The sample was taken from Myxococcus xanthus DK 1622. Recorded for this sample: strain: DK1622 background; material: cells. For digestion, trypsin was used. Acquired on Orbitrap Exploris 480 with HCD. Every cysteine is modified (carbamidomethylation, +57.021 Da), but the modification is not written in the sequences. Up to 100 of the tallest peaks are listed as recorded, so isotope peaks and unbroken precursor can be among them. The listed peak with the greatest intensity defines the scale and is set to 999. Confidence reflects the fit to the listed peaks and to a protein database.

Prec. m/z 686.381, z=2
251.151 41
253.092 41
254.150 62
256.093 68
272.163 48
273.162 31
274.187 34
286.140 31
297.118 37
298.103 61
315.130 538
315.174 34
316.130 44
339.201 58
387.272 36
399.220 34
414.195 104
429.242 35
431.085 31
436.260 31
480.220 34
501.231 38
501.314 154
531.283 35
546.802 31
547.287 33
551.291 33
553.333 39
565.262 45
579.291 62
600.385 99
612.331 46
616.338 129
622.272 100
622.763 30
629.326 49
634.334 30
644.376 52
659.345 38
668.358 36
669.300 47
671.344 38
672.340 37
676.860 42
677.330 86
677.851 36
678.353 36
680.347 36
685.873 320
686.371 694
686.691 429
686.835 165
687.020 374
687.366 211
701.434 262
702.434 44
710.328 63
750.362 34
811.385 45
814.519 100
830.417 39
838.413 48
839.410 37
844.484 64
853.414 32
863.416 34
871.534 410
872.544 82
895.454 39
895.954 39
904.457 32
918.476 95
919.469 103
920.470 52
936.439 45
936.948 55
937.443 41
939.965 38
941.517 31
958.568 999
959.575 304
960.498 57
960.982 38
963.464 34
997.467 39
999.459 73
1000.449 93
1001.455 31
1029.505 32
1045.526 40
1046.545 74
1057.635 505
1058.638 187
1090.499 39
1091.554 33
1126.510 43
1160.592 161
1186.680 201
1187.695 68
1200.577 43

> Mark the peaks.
{"958.568": "y9", "315.130": "b3", "1057.635": "y10", "871.534": "y8", "959.575": "y9 isotope", "701.434": "y6", "1186.680": "y11", "1058.638": "y10 isotope", "501.314": "y4", "414.195": "b4", "814.519": "y7", "600.385": "y5", "872.544": "y8 isotope", "298.103": "b3-NH3", "702.434": "y6 isotope", "316.130": "b3 isotope", "671.344": "b7", "501.231": "b5", "297.118": "b3-H2O", "387.272": "y3", "274.187": "y2"}

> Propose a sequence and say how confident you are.
- NAEVSGLTVNLVR: 99%
Further peaks fit a co-eluting peptide: VLNSDSILQIDR/2 at m/z 686.87, with y5 644.376, y7 844.484, y9 1046.545, y10 1160.592